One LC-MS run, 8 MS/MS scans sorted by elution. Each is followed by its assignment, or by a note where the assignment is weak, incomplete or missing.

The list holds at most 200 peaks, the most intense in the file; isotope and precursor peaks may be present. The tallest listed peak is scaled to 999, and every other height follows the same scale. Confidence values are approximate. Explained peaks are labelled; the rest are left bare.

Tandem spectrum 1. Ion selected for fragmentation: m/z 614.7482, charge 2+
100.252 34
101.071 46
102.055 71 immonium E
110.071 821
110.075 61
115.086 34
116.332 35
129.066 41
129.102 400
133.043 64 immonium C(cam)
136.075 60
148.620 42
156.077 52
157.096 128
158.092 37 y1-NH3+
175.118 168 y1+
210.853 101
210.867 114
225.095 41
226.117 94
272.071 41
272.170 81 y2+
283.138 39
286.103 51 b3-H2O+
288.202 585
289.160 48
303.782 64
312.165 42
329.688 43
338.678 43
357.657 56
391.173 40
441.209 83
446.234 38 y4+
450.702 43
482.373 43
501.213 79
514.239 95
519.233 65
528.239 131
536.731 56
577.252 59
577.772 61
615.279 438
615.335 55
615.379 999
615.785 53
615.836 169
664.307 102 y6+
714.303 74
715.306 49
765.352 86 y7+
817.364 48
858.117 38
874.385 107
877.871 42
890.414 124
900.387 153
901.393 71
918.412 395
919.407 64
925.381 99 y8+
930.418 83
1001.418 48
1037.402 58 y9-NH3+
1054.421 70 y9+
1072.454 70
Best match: SSEC[+57.0215]TSMSSPR, probability 90%
PTMs: carbamidomethylation on C4
Elemental formula: C45H77N15O21S2
Monoisotopic mass: 1227.4860 Da
Precursor error: -3.4 ppm
Share of listed intensity explained: 12%
Termini: one end was not made by the enzyme

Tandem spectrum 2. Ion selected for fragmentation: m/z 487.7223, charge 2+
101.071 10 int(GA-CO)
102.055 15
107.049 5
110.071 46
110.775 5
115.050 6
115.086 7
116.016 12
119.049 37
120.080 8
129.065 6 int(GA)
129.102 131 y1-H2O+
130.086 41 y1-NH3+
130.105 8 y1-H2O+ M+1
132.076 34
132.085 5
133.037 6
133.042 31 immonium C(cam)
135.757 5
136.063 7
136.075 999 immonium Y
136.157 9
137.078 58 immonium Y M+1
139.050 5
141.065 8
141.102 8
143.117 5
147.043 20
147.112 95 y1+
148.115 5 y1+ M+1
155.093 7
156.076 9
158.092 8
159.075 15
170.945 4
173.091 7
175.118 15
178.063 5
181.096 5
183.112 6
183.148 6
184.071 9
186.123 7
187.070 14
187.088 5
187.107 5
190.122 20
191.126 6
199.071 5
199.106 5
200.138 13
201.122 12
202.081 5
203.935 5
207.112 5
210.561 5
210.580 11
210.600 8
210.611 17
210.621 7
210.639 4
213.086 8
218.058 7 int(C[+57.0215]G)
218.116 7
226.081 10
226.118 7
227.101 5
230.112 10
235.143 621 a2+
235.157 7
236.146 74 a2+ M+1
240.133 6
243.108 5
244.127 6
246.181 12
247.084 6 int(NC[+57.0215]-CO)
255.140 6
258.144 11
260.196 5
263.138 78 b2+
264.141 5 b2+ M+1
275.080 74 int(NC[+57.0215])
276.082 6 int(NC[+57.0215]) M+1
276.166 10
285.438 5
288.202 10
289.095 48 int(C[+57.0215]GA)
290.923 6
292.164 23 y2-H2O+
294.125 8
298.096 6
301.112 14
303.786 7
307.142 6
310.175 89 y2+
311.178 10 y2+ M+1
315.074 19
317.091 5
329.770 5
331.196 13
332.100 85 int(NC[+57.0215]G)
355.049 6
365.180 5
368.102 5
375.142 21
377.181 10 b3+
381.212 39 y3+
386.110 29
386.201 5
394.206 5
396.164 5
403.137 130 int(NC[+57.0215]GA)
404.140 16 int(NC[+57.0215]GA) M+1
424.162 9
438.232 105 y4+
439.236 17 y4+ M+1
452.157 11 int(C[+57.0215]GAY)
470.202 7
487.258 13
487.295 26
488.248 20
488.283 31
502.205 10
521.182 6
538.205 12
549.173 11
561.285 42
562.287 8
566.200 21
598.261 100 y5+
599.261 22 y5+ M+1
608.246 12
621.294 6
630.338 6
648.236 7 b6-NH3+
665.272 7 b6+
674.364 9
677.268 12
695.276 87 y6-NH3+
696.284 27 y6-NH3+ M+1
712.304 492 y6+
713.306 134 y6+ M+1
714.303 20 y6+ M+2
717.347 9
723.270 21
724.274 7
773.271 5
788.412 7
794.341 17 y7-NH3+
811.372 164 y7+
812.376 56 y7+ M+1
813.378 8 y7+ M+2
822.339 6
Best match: YVNC[+57.0215]GAYK, probability 99%
PTMs: carbamidomethylation on C4
Elemental formula: C43H63N11O13S
Monoisotopic mass: 973.4328 Da
Precursor error: -2.8 ppm
Share of listed intensity explained: 78%
Termini: one end was not made by the enzyme

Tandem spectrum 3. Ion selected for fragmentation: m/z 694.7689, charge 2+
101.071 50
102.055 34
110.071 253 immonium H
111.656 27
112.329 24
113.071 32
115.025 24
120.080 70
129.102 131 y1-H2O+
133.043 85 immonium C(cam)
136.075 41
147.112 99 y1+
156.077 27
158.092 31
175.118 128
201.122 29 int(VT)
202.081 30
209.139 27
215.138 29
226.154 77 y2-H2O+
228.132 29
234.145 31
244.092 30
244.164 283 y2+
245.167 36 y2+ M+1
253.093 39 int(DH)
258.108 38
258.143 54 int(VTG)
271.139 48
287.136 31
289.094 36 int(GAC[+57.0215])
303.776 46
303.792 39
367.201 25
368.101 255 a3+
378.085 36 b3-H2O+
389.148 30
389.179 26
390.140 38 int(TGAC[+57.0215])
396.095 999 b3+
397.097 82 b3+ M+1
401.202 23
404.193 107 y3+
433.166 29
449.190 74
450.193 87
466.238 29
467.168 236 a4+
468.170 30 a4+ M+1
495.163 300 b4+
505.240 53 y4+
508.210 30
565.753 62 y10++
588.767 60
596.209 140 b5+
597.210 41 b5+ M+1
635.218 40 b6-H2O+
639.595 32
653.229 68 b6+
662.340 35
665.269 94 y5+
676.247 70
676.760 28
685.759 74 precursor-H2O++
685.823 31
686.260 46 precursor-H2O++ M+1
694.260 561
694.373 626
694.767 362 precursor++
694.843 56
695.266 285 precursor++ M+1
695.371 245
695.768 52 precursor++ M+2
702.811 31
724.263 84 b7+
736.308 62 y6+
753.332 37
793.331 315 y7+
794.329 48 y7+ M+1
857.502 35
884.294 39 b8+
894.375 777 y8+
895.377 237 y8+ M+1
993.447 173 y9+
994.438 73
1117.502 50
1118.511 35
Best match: C[+39.9949]DHVTGAC[+57.0215]TC[+57.0215]PK, probability 75%

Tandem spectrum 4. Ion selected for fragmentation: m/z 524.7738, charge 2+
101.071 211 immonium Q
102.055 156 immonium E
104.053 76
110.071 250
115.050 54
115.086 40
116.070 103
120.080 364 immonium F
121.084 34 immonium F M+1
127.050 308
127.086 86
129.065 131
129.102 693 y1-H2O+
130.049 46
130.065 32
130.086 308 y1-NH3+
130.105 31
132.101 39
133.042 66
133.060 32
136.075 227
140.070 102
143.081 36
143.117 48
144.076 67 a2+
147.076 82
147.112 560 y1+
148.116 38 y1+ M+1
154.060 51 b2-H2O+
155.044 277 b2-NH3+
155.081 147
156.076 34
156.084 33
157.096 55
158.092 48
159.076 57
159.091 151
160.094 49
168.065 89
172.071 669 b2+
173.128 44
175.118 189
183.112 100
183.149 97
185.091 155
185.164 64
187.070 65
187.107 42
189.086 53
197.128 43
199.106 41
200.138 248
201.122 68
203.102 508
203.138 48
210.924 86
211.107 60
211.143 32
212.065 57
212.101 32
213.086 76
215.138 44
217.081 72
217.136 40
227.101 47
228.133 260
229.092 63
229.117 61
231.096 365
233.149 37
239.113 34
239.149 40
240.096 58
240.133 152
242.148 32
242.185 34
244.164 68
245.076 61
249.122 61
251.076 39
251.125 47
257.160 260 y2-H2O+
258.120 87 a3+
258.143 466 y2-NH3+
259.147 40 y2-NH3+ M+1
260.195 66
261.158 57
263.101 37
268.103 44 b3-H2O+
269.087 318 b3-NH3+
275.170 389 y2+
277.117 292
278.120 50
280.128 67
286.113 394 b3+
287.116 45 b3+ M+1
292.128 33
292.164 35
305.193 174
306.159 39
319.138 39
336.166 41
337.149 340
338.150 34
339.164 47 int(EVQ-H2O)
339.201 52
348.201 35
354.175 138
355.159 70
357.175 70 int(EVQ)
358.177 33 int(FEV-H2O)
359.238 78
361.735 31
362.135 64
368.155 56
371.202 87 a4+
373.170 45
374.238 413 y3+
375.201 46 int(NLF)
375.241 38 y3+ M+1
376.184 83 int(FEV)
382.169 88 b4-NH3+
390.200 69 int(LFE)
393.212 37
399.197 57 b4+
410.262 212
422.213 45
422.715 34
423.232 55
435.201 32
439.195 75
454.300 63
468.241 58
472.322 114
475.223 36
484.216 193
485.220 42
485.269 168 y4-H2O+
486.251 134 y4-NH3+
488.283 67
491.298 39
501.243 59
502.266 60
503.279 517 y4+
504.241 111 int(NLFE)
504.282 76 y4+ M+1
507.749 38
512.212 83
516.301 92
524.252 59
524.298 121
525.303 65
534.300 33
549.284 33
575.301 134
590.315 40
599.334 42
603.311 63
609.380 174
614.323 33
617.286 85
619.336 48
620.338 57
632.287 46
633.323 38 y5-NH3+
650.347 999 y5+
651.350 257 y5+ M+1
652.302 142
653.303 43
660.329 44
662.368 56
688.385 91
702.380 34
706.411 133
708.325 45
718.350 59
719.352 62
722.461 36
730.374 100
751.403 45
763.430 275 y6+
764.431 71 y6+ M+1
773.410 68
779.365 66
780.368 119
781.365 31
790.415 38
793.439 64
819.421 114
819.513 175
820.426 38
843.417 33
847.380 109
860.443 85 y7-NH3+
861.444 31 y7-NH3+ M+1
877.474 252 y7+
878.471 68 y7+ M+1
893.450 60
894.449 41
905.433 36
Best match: GNNLFEVQK, probability 99%
PTMs: none
Elemental formula: C46H73N13O15
Monoisotopic mass: 1047.5349 Da
Precursor error: -1.8 ppm
Share of listed intensity explained: 44%
Termini: one end was not made by the enzyme

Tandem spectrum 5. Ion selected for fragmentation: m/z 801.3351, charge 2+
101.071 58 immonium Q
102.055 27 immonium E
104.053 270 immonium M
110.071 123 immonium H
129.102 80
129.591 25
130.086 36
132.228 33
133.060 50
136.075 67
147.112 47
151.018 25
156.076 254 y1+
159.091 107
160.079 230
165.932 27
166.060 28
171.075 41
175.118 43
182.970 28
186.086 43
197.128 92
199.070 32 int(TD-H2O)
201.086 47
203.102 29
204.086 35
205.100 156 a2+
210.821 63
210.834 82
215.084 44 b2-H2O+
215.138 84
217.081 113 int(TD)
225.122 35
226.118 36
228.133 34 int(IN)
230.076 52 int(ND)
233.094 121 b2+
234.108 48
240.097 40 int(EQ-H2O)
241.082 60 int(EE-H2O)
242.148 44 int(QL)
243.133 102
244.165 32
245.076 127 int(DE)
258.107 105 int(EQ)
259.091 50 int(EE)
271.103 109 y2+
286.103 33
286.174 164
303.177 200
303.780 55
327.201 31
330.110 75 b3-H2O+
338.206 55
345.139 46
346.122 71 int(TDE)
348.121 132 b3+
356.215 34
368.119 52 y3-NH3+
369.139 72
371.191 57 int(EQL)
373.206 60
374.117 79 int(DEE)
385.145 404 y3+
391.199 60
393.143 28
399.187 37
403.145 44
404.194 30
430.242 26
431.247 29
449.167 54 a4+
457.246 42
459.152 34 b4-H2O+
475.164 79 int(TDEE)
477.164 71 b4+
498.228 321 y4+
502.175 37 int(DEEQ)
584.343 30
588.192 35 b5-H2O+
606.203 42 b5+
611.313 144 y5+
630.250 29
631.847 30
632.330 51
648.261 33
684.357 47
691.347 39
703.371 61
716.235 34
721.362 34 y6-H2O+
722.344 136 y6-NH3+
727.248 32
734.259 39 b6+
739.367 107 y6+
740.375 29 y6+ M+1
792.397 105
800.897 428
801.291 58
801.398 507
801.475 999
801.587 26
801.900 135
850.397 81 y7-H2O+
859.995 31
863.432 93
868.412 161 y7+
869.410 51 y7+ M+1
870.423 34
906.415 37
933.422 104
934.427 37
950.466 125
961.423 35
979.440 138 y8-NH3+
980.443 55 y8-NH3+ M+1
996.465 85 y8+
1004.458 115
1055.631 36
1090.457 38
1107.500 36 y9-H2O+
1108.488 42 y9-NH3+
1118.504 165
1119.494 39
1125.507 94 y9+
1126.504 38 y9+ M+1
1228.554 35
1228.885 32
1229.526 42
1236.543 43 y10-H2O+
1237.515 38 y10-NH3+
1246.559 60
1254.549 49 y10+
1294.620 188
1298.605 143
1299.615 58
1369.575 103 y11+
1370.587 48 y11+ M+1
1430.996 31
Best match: MTDEEQEQLINDH, probability 99%
PTMs: none
Elemental formula: C64H100N18O28S
Monoisotopic mass: 1600.6675 Da
Precursor error: -7.4 ppm
Share of listed intensity explained: 42%
Termini: one end was not made by the enzyme

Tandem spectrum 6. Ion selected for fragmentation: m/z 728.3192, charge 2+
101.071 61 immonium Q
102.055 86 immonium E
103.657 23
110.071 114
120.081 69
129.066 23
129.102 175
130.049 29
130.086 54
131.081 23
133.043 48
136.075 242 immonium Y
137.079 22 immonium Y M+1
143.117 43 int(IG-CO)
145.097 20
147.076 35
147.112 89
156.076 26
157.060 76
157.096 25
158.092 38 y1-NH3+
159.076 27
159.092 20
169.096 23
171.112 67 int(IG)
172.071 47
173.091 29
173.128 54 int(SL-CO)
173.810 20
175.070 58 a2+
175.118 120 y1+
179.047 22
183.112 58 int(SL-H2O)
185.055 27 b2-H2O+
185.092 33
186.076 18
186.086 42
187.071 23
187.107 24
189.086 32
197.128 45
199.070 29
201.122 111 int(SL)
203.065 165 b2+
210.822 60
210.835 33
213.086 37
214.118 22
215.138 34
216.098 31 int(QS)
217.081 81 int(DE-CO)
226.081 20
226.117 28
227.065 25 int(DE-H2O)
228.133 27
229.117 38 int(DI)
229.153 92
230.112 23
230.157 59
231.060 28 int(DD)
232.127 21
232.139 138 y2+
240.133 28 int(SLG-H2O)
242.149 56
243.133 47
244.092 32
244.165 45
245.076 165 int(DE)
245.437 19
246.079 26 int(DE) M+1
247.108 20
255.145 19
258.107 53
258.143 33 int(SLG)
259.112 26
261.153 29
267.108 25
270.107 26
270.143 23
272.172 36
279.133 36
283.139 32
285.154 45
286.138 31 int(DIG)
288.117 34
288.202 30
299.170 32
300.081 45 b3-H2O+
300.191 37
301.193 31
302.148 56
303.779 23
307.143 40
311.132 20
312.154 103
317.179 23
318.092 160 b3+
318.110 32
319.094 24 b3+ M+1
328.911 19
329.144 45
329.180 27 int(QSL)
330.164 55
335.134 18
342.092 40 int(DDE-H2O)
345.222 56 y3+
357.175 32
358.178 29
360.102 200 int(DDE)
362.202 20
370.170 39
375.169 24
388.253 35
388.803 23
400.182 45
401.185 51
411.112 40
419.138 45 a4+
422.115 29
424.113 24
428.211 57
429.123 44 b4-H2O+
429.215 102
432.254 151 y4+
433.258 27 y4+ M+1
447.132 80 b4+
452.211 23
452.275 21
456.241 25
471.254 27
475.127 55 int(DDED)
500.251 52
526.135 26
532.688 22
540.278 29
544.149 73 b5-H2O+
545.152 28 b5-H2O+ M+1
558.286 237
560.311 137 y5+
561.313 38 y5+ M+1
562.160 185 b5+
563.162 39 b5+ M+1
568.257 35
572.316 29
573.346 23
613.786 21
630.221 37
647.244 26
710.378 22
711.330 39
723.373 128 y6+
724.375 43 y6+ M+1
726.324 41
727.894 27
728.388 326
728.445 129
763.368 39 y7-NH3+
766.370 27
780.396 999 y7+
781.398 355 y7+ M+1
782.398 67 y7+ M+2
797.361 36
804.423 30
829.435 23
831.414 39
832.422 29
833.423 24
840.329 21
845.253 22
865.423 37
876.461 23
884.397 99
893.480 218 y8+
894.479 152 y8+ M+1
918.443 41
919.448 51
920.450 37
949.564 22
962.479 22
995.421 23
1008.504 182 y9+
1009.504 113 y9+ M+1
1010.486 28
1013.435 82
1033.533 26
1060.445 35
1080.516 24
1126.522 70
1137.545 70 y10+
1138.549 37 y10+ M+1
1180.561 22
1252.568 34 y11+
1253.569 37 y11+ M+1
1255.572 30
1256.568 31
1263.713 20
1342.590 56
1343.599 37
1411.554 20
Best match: SDDEDIGYQSLGR via the M+1 peak, probability 99%
PTMs: none
Elemental formula: C59H91N17O26
Monoisotopic mass: 1453.6321 Da
Share of listed intensity explained: 50%

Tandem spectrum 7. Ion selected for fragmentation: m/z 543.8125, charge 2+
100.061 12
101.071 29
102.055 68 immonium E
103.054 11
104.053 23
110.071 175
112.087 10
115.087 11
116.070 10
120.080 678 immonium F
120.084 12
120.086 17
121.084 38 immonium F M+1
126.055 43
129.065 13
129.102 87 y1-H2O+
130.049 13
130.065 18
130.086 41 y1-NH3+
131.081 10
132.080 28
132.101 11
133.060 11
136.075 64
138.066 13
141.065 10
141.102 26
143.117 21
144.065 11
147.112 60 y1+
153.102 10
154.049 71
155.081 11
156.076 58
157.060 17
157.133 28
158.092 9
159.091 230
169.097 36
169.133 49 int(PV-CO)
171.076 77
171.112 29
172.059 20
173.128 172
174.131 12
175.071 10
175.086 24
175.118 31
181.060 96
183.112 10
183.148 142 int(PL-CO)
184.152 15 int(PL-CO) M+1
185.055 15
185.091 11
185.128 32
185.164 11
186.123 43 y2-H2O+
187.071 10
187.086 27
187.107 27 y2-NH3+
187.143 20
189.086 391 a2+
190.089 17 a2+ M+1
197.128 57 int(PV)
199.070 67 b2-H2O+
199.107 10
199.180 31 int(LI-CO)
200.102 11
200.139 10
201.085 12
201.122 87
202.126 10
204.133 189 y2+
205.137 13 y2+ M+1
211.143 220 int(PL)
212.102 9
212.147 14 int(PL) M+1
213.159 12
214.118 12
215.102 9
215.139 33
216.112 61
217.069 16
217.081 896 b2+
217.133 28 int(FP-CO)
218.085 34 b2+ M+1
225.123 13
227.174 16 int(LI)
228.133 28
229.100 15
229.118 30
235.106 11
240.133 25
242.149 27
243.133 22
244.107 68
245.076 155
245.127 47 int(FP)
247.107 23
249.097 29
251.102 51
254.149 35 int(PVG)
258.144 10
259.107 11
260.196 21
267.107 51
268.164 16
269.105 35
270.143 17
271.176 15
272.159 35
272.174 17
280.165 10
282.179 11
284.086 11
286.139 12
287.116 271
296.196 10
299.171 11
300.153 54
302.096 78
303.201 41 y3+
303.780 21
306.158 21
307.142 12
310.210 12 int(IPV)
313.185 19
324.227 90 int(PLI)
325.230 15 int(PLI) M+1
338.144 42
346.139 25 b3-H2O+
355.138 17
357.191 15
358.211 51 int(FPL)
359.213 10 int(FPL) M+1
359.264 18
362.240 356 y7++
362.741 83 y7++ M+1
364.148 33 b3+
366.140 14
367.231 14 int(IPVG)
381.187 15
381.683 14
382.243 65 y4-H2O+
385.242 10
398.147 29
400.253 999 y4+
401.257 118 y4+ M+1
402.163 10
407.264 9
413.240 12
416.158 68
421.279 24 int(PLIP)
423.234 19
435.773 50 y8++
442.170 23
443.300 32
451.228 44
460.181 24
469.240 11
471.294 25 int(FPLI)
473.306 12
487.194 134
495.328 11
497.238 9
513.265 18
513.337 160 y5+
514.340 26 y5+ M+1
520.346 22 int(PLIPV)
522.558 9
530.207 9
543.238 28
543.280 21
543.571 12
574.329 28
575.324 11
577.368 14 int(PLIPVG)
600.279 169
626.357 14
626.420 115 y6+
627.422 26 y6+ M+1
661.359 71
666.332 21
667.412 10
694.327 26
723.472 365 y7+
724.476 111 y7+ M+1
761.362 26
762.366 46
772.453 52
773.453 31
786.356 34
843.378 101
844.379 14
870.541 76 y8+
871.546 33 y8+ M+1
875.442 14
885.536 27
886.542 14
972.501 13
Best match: SEFPLIPVGK, probability 99%
PTMs: none
Elemental formula: C52H83N11O14
Monoisotopic mass: 1085.6121 Da
Precursor error: -1.5 ppm
Share of listed intensity explained: 57%
Termini: one end was not made by the enzyme

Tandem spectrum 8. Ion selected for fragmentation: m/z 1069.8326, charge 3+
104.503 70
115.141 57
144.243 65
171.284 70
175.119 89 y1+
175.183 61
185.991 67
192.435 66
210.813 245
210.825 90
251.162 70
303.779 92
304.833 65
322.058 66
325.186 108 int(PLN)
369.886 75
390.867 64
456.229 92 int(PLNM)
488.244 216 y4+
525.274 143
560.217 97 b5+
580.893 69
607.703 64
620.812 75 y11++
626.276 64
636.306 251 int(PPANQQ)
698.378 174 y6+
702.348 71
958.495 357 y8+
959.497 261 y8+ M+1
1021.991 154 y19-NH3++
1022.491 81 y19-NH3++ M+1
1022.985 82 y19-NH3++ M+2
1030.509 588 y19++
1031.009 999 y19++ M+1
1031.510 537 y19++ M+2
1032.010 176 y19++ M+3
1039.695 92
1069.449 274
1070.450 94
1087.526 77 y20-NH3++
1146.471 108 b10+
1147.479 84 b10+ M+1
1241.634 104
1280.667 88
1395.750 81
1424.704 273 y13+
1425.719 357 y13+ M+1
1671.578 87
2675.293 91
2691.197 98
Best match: TDDIDPLNMMPPANQQPSPGQPYPLPTDR via the M+2 peak, probability 75% or TDDIDPLNMMPPAN[+0.9840]QQPSPGQPYPLPTDR via the M+1 peak, probability 10%

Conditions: The sample is from Actinia fragacea. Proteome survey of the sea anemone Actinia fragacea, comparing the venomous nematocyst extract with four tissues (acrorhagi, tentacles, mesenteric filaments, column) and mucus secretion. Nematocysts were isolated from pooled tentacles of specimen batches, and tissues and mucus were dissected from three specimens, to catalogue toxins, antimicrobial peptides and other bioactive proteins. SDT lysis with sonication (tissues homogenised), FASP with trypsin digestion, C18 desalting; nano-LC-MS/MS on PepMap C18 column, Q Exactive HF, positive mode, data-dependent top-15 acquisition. Protease used: trypsin. Precursors were fragmented using HCD; instrument: Q Exactive HF.